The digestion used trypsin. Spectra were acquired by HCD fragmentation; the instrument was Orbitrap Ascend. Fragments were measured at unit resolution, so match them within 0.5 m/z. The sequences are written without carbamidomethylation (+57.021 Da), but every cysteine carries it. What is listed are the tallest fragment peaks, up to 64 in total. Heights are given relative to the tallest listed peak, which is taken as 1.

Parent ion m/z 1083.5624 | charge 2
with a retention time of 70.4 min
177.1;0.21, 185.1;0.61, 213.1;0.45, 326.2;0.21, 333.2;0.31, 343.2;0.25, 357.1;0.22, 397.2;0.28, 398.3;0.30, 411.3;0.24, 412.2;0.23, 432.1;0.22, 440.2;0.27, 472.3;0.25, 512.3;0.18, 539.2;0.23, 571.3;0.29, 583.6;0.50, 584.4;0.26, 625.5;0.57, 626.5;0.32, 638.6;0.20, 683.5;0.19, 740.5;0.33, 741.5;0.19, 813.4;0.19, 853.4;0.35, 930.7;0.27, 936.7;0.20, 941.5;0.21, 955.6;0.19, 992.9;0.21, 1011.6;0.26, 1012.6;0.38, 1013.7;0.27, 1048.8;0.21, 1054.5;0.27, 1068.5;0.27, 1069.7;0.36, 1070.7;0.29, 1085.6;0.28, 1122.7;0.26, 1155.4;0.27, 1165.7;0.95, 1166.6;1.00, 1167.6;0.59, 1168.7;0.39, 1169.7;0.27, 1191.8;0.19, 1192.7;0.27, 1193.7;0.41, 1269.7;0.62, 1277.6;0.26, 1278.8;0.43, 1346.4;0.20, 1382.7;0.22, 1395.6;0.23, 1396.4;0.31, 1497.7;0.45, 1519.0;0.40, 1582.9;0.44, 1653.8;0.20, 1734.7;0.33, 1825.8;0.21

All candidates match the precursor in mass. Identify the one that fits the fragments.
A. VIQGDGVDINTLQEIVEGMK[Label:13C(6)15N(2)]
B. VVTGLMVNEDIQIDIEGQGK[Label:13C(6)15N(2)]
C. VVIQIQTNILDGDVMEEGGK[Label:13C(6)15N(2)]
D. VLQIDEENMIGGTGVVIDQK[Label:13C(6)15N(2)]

VIQGDGVDINTLQEIVEGMK[Label:13C(6)15N(2)], choice A. Looking at matched b and y ions, we get 15 for A, 2 for B, 3 for C and 4 for D.

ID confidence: almost certain, 99%
Assigned peaks: 185.1: a2 | 213.1: b2 | 326.2: y3-NH3 | 343.2: y3 | 398.3: b4 | 472.3: y4 | 571.3: y5 | 813.4: y7 | 941.5: y8 | 1011.6: b10 | 1054.5: y9 | 1269.7: y11 | 1382.7: y12 | 1497.7: y13 | 1653.8: y15 | 1825.8: y17